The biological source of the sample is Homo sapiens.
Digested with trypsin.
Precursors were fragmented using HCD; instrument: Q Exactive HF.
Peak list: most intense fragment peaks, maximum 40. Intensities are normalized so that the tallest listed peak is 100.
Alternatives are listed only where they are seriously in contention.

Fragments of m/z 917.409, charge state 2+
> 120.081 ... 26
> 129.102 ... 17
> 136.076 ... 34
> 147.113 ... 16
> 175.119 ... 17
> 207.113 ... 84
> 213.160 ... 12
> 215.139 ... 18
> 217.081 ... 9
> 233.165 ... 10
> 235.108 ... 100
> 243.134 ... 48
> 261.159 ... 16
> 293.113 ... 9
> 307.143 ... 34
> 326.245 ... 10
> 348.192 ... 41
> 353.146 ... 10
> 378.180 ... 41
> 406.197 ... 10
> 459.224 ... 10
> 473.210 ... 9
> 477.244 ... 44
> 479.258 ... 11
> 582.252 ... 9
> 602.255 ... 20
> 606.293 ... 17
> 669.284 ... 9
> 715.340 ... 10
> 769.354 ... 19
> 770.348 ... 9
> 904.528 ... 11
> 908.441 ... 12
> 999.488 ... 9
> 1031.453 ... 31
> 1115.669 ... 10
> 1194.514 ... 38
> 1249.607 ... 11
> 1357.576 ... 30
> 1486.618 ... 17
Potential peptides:
  SFLEYYDFYEVAC[Carbamidomethyl]K: confident, 99%
Mods: carbamidomethylation on C13 | Formula: C87H116N16O26S | Cleavages seen: 9 of 13 | Source protein: Ubiquitin-conjugating enzyme E2 Z (UBE2Z, Q9H832) | Taxon: Homo sapiens | Residues the ladder does not order: S1-F2, E4-Y5, D7-F8, E10-V11
Fragment matches: y1+ 147.113 | y2+ 307.143 | y3+ 378.180 | y5+ 606.293 | y6+ 769.354 | y8+ 1031.453 | y9+ 1194.514 | y11+ 1486.618 | b2+ 235.108 | b3+ 348.192 | y1-H2O+ 129.102 | b4-H2O+ 459.224 | a2+ 207.113 | internal LE-CO 215.139 | internal FL-CO 233.165 | internal LE 243.134 | internal FL 261.159 | internal EY 293.113 | internal LEY 406.197 | F immonium 120.081 | Y immonium 136.076